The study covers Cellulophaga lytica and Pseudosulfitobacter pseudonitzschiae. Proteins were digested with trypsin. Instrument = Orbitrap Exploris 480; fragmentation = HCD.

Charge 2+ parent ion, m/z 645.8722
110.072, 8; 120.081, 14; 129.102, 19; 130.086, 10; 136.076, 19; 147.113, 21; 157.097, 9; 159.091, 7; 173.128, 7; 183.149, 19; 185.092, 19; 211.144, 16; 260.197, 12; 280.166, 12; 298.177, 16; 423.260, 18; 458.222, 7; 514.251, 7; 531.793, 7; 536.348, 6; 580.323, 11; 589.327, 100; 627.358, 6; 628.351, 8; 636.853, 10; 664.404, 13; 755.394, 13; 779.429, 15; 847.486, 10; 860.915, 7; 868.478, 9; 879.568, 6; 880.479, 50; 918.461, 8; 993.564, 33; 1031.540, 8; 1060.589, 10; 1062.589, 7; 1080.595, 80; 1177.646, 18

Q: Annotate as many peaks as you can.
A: 147.113 = y1 +K, 260.197 = y2 +I, 423.260 = y3 +Y, 536.348 = y4 +I, 664.404 = y5 +Q, 779.429 = y6 +D, 880.479 = y7 +T, 993.564 = y8 +L, 1080.595 = y9 +S, 1177.646 = y10 +P, 589.327 = y10²⁺, 211.144 = b2 +LP, 298.177 = b3 +S, 755.394 = b7, 868.478 = b8 +I, 1031.540 = b9 +Y, 129.102 = y1-H2O, 130.086 = y1-NH3, 1062.589 = y9-H2O, 531.793 = y9-H2O²⁺, 580.323 = y10-H2O²⁺, 280.166 = b3-H2O, 183.149 = a2, 157.097 = internal PS-CO, 185.092 = internal PS, 458.222 = internal LTDQ, 514.251 = internal PSLTD, 136.076 = Imm-Y

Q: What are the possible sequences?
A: LPSLTDQIYIK
Est. probability: 0.99
Next best: -

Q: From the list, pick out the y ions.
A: y1, y2, y3, y4, y5, y6, y7, y8, y9 and y10.

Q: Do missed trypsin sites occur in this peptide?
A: There are none.

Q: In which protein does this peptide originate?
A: Nucleotide modification associated domain-containing protein (Celly_2321, F0RGF0, Cellulophaga lytica), residues 35 to 45.